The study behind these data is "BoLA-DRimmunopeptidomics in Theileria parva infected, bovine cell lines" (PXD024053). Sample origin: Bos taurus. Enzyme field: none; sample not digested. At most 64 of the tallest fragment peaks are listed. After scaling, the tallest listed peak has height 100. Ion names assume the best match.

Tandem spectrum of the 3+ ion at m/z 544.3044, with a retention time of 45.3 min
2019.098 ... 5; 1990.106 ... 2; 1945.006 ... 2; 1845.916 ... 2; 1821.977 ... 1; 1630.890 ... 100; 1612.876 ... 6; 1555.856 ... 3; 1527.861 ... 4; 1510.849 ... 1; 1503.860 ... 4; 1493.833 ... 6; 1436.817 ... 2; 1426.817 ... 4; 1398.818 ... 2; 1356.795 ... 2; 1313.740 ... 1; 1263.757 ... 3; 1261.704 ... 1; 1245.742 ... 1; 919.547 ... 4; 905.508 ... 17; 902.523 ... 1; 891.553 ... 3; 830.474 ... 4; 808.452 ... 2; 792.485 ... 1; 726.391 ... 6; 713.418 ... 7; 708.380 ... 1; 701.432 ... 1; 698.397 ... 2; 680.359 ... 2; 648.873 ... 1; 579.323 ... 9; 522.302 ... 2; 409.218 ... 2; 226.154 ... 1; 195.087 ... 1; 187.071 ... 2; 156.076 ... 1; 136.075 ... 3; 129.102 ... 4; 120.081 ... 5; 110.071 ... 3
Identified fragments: precursor+ at 1630.890 | y8+ at 905.508 | b6+ at 579.323 | b7+ at 726.391 | y14+ at 1493.833 | imm(F) at 120.081 | a14+ at 1527.861 | b13+ at 1426.817 | b14+ at 1555.856 | b12+ at 1263.757 | imm(H) at 110.071 | imm(Y) at 136.075 | y2-H2O+ at 187.071 | a13+ at 1398.818 | y6+ at 680.359 | a7+ at 698.397 | y7+ at 808.452 | b4+ at 409.218 | b5+ at 522.302 | y13+ at 1436.817 | b7-H2O+ at 708.380 | b2+ at 195.087 | b12-H2O+ at 1245.742 | PKAKIY internal at 701.432
Sequence: HGTILGFPKAKIYEG 99%
Mods: none
Calculated monoisotopic mass: 1629.8879 Da
Explained intensity: 76%
Bond coverage: 11 of 14
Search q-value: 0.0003
Protein: Glutamate dehydrogenase 1, mitochondrial (GLUD1, P00366)
Residues: 355-369
Taxon: Bos taurus
Neutral mass: 1629.891 Da
Order taken from the database: T3-I4, A10-I12